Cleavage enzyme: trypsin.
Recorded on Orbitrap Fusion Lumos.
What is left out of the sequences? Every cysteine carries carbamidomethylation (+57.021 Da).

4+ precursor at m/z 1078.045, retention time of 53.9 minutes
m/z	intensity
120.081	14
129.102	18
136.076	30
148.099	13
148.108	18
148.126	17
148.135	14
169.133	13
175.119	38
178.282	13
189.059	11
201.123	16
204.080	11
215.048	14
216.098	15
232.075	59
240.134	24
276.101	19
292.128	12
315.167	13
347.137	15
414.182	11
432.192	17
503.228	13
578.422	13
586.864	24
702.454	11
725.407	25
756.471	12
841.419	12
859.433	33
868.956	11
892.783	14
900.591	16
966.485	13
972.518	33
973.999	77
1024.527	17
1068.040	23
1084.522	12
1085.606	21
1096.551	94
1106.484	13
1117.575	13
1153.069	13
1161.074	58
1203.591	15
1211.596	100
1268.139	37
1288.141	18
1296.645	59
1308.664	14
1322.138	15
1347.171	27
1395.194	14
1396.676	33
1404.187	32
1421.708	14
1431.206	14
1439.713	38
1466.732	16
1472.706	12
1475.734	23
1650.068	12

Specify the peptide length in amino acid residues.
Peptide length = 40 residues.

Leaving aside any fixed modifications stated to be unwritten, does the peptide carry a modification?
Yes: oxidation on M11.

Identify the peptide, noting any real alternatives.
ACVTADKIILM(ox)QAANTGLTEGSTPNGNDYDRDVVIISTLR
Certainty: very high

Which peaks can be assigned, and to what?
[(136.076, "Y immonium"), (175.119, "y1"), (201.123, "int(VT)"), (204.080, "a2"), (216.098, "int(NT)"), (232.075, "b2"), (276.101, "int(M(ox)Q)"), (315.167, "int(ADK)"), (347.137, "int(M(ox)QA)"), (414.182, "b4-H2O"), (432.192, "b4"), (503.228, "b5"), (702.454, "y6"), (725.407, "y12 2+"), (841.419, "b8-H2O"), (859.433, "b8"), (900.591, "y8"), (972.518, "b9"), (973.999, "y17 2+"), (1024.527, "y18 2+"), (1068.040, "y19 2+"), (1085.606, "b10"), (1096.551, "y20 2+"), (1161.074, "y21 2+"), (1211.596, "y22 2+"), (1268.139, "y23 2+"), (1288.141, "y24-NH3 2+"), (1296.645, "y24 2+"), (1347.171, "y25 2+"), (1395.194, "y26-H2O 2+"), (1404.187, "y26 2+"), (1431.206, "y27-NH3 2+"), (1439.713, "y27 2+")]

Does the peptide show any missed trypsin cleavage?
Yes, 2: after K7 and R31.